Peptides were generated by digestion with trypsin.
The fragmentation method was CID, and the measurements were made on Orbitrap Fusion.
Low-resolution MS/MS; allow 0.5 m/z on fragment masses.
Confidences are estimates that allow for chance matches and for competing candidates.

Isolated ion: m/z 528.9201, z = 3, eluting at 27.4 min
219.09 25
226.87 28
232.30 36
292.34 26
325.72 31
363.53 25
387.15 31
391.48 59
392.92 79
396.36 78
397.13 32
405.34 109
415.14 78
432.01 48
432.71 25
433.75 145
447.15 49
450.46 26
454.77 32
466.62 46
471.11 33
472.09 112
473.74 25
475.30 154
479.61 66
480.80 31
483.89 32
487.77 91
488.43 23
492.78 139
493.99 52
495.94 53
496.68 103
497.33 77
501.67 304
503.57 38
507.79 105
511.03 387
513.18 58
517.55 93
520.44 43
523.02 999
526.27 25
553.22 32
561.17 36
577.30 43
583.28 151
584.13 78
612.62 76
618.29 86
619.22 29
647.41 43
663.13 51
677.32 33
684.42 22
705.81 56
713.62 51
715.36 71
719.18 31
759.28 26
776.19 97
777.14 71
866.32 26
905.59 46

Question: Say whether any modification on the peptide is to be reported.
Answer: Yes. To be listed: a TMT 6/10/11-plex tag on the N-terminus.

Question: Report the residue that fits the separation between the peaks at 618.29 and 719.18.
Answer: The two peaks differ by 100.89; this matches threonine (T), residue mass 101.05.

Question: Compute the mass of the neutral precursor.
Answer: Computed: 1583.738 Da. Method: (m/z − 1.00728) × 3.

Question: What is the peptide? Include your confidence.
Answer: [+229.1629]-EHSPEGTGEAEGR, 0.99

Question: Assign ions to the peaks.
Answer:
m/z 561.17: y_5
m/z 618.29: y_6
m/z 719.18: y_7
m/z 776.19: y_8
m/z 501.67: y_10^2
m/z 583.28: b_3
m/z 405.34: b_5^2
m/z 866.32: b_6
m/z 433.75: b_6^2
m/z 492.78: y_10-H2O^2
m/z 475.30: b_7-H2O^2
m/z 523.02: precursor-H2O^3
m/z 584.13: b_3 iso1
m/z 619.22: y_6 iso1

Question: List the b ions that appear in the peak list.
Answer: b3, b5 and b6.

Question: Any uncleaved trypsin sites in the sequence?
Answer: Count: 0.

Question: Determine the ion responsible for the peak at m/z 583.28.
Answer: m/z 583.28 is due to b_3, that is, the first 3 residues (EHS), charge 1+.

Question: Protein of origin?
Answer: Nucleolar 27S pre-rRNA processing Urb2/Npa2 C-terminal domain-containing protein (PAPYR_2978, A0ABQ8USQ2), residues 828 to 840.